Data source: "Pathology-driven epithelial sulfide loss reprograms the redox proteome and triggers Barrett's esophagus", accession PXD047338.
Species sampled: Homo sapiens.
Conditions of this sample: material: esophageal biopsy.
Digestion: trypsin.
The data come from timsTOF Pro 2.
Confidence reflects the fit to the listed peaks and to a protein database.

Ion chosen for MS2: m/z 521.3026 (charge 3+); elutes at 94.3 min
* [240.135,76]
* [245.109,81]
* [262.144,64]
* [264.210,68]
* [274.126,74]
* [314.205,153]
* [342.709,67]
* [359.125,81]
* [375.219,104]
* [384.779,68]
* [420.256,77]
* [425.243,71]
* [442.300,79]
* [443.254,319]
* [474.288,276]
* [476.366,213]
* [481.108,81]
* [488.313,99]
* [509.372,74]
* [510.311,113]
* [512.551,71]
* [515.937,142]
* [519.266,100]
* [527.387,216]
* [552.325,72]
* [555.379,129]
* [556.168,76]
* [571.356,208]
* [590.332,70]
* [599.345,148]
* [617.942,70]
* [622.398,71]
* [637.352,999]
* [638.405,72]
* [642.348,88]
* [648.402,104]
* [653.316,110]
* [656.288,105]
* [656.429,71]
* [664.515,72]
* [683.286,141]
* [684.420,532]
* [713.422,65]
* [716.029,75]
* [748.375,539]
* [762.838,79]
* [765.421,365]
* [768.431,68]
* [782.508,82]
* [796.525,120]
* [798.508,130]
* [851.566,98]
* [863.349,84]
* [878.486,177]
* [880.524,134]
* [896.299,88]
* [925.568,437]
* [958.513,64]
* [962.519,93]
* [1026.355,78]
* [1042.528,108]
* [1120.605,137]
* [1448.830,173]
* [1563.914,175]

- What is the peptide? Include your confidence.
  LKTVLELQYVLDK
Posterior probability: 90%
Also possible: none in contention

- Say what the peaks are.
  262.144 y2, 375.219 y3, 474.288 y4, 637.352 y5, 765.421 y6, 878.486 y7, 1120.605 y9, 1448.830 y12, 442.300 b4, 555.379 b5, 684.420 b6, 342.709 b6^2+, 925.568 b8, 245.109 y2-NH3, 748.375 y6-NH3, 527.387 a5, 656.429 a6, 314.205 internal TVL

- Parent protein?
  Caprin-1 (CAPRIN1, Q14444), residues 146 to 158.

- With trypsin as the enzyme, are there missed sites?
  Missed cleavages: 1; C-terminal to K2.

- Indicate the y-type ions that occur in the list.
  y2, y3, y4, y5, y6, y7, y9 and y12.

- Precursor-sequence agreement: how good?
  Theory gives m/z 521.3115; the error is then -17.1 ppm.